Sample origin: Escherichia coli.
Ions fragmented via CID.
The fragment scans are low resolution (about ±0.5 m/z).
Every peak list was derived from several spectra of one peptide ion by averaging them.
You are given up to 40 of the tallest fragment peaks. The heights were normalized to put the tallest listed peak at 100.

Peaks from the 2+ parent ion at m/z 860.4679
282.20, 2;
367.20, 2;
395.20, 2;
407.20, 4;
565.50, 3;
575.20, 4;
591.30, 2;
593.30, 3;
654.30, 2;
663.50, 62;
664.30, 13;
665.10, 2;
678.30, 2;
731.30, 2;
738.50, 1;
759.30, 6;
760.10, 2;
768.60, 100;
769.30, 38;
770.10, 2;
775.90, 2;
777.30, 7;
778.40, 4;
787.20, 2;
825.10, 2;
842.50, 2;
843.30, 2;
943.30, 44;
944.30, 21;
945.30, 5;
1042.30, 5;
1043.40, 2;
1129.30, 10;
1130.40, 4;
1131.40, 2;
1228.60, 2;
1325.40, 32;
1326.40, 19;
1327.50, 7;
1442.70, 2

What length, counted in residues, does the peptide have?
It contains 16 residues.

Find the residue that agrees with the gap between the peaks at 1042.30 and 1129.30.
Peak-to-peak difference 87.00; matches serine (S), residue mass 87.03.

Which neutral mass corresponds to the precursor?
1718.921 Da, i.e. (m/z − 1.00728) × 2.

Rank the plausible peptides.
#1 ALPLPVSVPSHC(+57.02)ALMK (almost certain)

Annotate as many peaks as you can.
395.20 b4
565.50 y10 2+
591.30 b6
663.50 y12 2+
678.30 b7
768.60 y14 2+
777.30 b8
778.40 b8 isotope
825.10 y15 2+
943.30 y8
944.30 y8 isotope
1042.30 y9
1043.40 y9 isotope
1129.30 y10
1130.40 y10 isotope
1325.40 y12
1326.40 y12 isotope
1442.70 b14

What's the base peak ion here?
The ion y14 2+ accounts for m/z 768.60: the last 14 residues (PLPVSVPSHCALMK), charge 2+.

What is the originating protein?
Malonyl CoA-acyl carrier protein transacylase (fabD, P0AAI9), residues 191 to 206.

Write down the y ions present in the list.
y8, y9, y10, y12, y14 and y15.